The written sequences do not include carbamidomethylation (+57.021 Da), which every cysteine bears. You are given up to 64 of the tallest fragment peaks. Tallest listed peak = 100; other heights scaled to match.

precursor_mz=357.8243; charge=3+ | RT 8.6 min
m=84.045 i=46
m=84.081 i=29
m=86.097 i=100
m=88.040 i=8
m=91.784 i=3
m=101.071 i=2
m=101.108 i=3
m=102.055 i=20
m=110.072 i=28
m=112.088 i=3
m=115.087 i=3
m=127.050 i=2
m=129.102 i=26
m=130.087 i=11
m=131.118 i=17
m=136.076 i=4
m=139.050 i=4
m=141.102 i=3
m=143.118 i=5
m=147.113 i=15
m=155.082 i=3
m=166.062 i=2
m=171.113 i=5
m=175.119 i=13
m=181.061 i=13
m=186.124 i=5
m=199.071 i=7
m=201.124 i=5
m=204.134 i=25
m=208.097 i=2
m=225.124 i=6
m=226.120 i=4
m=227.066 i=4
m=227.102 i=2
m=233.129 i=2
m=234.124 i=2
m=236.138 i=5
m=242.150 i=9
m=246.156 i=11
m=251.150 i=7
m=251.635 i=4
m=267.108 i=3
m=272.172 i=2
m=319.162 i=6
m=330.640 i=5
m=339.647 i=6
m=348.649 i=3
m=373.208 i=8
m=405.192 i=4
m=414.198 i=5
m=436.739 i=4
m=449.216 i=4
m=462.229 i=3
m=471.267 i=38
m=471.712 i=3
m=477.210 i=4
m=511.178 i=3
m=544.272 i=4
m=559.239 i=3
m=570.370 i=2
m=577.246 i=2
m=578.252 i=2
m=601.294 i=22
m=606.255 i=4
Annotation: 147.11 y1 | 204.13 y2 | 319.16 y3 | 577.25 y5 | 414.20 y7^2 | 471.71 y8^2 | 129.10 y1-H2O | 130.09 y1-NH3 | 186.12 y2-H2O | 559.24 y5-H2O | 348.65 y6-H2O^2 | 405.19 y7-H2O^2 | 227.07 b2-H2O | 477.21 b4-H2O | 606.26 b5-H2O | 102.06 a1 | 511.18 internal HEED | 84.05 imm. E-H2O | 84.08 imm. K-NH3 | 86.10 imm. L/I | 88.04 imm. D | 101.11 imm. K | 110.07 imm. H
Putative peptide: EDLHEEDGK - 0.99
Molecular formula: C43H66N12O20
Monoisotopic mass: 1070.4516 Da
Matched intensity: 59%
Cleavages seen: 6 of 8
Organism: Mus musculus
Neutral mass: 1070.451 Da

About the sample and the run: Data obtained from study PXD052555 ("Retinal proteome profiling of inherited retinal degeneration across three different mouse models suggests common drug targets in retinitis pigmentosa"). Material from Mus musculus was analysed. The sample: material: retina; genotype: wild type; health: healthy; time: postnatal day 38; setting: dark rearing to postnatal day 28, then cyclic light rearing for 9 days; sex: male. The proteins underwent trypsin digestion. MS/MS on Q Exactive, fragmentation by HCD.